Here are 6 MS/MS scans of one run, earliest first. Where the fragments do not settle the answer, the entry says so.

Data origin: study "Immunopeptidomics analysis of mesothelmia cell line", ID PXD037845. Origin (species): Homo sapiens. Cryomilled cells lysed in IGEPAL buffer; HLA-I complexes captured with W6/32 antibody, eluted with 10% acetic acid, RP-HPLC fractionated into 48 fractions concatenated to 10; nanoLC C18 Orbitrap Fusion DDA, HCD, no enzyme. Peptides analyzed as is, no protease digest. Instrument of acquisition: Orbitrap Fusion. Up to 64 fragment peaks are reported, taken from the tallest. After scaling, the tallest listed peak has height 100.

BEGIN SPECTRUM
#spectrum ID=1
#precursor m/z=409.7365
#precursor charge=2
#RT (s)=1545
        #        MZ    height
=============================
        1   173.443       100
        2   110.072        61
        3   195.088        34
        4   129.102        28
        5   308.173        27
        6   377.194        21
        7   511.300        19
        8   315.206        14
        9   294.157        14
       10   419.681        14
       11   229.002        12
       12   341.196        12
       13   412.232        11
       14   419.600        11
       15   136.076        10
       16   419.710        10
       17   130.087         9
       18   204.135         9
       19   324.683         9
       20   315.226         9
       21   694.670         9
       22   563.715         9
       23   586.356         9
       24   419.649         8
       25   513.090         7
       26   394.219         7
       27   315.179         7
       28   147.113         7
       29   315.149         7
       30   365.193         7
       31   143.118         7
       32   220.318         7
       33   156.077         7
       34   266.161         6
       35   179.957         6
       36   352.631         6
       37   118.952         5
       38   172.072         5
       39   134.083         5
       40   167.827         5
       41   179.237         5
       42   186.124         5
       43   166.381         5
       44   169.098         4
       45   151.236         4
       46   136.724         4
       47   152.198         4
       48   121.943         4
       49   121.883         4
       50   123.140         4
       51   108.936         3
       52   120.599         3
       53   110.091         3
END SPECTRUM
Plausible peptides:
- IGHVAHGK | 0.98
PTMs: none
Molecular formula: C36H59N13O9
Monoisotopic mass: 817.4559 Da
Error: +3.1 ppm
Bond coverage: 6 of 7
Observed mass: 817.458 Da
Stretches of unproven order: I1-G2
Interpreted peaks:
147.11	y1
204.14	y2
341.20	y3
412.23	y4
511.30	y5
324.68	y6 2+
308.17	b3
129.10	y1-H2O
130.09	y1-NH3
186.12	y2-H2O
394.22	y4-H2O
143.12	a2
294.16	int. GHV
365.19	int. GHVA
110.07	H immonium

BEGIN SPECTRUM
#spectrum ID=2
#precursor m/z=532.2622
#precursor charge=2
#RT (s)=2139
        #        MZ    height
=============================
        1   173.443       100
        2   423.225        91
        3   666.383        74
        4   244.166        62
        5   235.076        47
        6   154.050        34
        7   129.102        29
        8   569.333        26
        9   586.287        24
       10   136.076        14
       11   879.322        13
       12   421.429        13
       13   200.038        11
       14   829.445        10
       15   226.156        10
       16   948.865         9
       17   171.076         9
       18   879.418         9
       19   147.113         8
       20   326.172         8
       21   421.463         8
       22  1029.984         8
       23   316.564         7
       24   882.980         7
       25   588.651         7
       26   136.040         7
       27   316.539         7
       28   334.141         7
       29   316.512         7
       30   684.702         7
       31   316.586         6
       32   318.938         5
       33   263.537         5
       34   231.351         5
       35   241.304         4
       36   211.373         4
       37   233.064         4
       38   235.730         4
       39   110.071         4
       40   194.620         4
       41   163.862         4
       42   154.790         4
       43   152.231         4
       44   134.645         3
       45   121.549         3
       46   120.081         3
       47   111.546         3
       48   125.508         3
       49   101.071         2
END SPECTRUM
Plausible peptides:
- SM(+15.99)YPPLDPK | 0.95
PTMs: oxidation on M2
Molecular formula: C48H74N10O15S
Monoisotopic mass: 1062.5056 Da
Error: +4.0 ppm
Bond coverage: 5 of 8
Observed mass: 1062.510 Da
Stretches of unproven order: S1-M2, P5-D7
Interpreted peaks:
147.11	y1
244.17	y2
569.33	y5
666.38	y6
829.45	y7
235.08	b2
129.10	y1-H2O
226.16	y2-H2O
171.08	b2-CH4SO
334.14	b3-CH4SO
326.17	int. PLD
423.23	int. PPLD
136.08	Y immonium

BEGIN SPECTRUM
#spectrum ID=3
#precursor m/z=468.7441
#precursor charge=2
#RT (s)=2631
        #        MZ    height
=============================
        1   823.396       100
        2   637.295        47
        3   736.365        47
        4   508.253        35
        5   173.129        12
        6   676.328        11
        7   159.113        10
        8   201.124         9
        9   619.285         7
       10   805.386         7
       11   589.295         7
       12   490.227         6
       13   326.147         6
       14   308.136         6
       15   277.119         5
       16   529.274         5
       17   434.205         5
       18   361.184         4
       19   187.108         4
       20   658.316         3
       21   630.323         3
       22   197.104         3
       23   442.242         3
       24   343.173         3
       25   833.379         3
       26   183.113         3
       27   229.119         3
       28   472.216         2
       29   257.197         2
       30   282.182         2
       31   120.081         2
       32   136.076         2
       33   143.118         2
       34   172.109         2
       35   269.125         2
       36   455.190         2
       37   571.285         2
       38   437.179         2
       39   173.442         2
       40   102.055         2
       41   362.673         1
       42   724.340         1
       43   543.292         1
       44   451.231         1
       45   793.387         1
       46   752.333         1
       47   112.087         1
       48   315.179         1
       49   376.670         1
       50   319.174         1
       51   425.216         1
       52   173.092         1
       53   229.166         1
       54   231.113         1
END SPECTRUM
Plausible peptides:
- ISVEGREF | 0.95
PTMs: none
Molecular formula: C41H65N11O14
Monoisotopic mass: 935.4712 Da
Error: +2.6 ppm
Bond coverage: 5 of 7
Observed mass: 935.474 Da
Stretches of unproven order: R6-F8
Interpreted peaks:
451.23	y3
508.25	y4
637.30	y5
736.37	y6
823.40	y7
201.12	b2
277.12	y2-H2O
434.21	y3-NH3
619.29	y5-H2O
805.39	y7-H2O
183.11	b2-H2O
282.18	b3-H2O
173.13	a2
159.11	int. SV-CO
187.11	int. SV
229.12	int. VE
343.17	int. EGR
442.24	int. VEGR
472.22	int. EGRE
102.06	E immonium
112.09	R-NH3 immonium
120.08	F immonium

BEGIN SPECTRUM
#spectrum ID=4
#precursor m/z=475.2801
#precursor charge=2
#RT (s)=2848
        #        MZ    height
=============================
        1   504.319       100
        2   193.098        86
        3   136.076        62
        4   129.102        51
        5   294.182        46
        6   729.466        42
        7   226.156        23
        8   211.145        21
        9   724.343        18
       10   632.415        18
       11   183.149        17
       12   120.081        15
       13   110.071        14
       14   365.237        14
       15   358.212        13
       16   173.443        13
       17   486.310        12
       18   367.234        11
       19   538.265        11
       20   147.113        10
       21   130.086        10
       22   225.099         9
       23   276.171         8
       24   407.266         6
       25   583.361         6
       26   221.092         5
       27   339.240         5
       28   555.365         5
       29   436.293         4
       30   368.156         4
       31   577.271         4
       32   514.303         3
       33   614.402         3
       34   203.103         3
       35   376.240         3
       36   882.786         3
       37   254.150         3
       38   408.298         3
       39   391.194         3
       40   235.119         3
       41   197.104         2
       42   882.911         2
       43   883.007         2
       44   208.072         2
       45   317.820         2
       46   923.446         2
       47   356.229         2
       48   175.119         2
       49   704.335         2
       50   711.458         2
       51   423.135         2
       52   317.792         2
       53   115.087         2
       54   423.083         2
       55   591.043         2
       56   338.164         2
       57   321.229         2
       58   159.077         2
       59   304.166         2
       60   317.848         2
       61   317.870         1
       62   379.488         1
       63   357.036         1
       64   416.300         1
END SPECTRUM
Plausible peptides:
- GYPKPIFK | 0.98
PTMs: none
Molecular formula: C48H72N10O10
Monoisotopic mass: 948.5433 Da
Error: +2.5 ppm
Bond coverage: 6 of 7
Observed mass: 948.546 Da
Stretches of unproven order: G1-Y2
Interpreted peaks:
147.11	y1
294.18	y2
407.27	y3
504.32	y4
632.42	y5
729.47	y6
365.24	y6 2+
221.09	b2
129.10	y1-H2O
130.09	y1-NH3
276.17	y2-H2O
486.31	y4-H2O
193.10	a2
183.15	int. PI-CO
211.15	int. PI
226.16	int. PK
339.24	int. KPI
358.21	int. PIF
436.29	int. PKPI
583.36	int. PKPIF
120.08	F immonium
136.08	Y immonium

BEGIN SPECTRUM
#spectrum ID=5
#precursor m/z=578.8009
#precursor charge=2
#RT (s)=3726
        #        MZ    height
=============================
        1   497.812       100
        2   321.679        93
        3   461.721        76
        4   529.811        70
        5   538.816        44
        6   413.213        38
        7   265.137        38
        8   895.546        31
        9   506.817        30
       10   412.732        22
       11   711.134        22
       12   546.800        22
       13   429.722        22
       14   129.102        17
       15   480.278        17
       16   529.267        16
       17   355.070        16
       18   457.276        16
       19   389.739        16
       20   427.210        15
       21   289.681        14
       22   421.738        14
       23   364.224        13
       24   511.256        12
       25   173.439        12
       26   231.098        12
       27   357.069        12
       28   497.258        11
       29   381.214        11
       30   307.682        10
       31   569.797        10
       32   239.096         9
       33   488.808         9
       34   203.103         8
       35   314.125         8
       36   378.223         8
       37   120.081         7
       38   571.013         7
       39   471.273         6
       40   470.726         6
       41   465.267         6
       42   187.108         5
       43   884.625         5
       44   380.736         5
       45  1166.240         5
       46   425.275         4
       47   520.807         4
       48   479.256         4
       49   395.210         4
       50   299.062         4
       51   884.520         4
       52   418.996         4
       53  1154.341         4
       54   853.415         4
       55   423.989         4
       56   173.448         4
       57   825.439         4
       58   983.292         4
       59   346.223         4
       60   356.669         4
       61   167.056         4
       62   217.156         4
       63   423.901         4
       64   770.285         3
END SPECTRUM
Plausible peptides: unidentified
Observed mass: 1155.587 Da

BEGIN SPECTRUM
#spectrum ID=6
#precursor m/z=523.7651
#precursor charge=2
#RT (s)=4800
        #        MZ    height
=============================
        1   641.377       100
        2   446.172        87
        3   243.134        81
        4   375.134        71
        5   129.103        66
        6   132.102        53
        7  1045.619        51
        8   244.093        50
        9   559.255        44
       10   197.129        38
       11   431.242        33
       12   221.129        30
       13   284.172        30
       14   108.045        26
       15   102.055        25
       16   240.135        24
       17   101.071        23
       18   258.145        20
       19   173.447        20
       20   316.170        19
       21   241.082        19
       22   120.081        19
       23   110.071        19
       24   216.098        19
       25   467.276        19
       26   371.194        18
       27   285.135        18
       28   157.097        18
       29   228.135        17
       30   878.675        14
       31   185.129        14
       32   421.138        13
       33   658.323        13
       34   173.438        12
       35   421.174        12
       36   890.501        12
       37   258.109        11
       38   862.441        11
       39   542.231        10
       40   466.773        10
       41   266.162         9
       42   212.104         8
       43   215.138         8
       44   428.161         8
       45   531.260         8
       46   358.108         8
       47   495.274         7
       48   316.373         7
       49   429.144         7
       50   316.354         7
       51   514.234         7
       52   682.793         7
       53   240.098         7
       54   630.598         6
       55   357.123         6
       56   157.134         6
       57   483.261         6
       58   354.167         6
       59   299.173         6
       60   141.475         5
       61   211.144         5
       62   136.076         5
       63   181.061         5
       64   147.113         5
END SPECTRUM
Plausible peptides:
- NEMALVQEL | 0.98
PTMs: none
Molecular formula: C44H75N11O16S
Monoisotopic mass: 1045.5114 Da
Error: +4.1 ppm
Bond coverage: 6 of 8
Observed mass: 1045.516 Da
Stretches of unproven order: N1-E2, Q7-E8
Interpreted peaks:
132.10	y1
244.09	b2
375.13	b3
446.17	b4
559.26	b5
658.32	b6
243.13	y2-H2O
371.19	y3-H2O
357.12	b3-H2O
358.11	b3-NH3
428.16	b4-H2O
429.14	b4-NH3
542.23	b5-NH3
216.10	a2
531.26	a5
316.17	int. MAL
101.07	Q immonium
102.06	E immonium